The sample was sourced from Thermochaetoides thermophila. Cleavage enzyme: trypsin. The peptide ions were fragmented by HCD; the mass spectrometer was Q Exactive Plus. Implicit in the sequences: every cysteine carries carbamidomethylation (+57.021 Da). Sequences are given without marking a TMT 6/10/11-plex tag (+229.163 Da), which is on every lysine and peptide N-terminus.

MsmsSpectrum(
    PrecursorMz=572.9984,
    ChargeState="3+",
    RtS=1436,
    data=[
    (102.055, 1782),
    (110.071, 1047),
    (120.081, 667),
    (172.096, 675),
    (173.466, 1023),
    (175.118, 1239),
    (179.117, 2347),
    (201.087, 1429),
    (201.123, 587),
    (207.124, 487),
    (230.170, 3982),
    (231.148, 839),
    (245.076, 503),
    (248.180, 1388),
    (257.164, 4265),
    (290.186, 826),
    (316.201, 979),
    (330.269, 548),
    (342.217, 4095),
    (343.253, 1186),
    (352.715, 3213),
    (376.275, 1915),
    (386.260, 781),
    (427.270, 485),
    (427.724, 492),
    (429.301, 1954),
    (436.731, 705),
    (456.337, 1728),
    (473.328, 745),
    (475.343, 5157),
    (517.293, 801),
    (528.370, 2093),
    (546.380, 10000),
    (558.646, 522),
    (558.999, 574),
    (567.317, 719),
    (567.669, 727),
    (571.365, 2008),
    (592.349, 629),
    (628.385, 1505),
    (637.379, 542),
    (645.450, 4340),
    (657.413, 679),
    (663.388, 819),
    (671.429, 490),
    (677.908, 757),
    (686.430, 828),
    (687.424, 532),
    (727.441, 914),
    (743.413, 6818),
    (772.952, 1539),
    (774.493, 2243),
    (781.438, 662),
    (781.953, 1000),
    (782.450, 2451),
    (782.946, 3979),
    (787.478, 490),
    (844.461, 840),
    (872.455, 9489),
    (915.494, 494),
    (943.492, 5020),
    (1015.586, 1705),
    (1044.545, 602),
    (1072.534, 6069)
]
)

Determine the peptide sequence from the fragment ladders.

The precursor sits at m/z 572.9984 with charge 3+, so the neutral mass is 1715.973 Da.

y series (read from the C-terminus; start 19.018, water plus a proton):
y2 475.343: +456.325 = possibly K(+229.16) + V
y3 546.380: +71.037 = A
y4 645.450: +99.070 = V
y5 774.493: +129.043 = E
The gap from the last y ion to the whole peptide (MH+) is 942.49, which corresponds to a stretch of undetermined residues

From the N-terminus, the b series, with one proton (1.007) as its origin:
b1 343.253: +342.246 = L/I with the terminal +229.16
b2 456.337: +113.084 = L/I
b3 571.365: +115.028 = D
b4 628.385: +57.020 = G
b5 743.413: +115.028 = D
b6 872.455: +129.042 = E
b7 943.492: +71.037 = A
b8 1072.534: +129.042 = E

These steps get as far as LLDGDEAEVA<456.325>, leaving the gaps open. Read L as L or I.

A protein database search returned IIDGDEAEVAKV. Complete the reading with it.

456.325 Da is K(+229.16)V, whose residues add up to 456.326.
The peptide's calculated mass is 1715.971 Da.

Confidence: 99%
Peak annotations: 102.055: imm(E) | 201.087: internal-EA | 230.170: whole tag | 245.076: internal-DE | 343.253: b1 | 429.301: internal-AK | 456.337: b2 | 475.343: y2 | 528.370: y3-H2O | 546.380: y3 | 567.317: precursor-NH3³⁺ | 571.365: b3 | 628.385: b4 | 645.450: y4 | 657.413: internal-EVAK | 743.413: b5 | 774.493: y5 | 844.461: a6 | 872.455: b6 | 915.494: a7 | 943.492: b7 | 1044.545: a8 | 1072.534: b8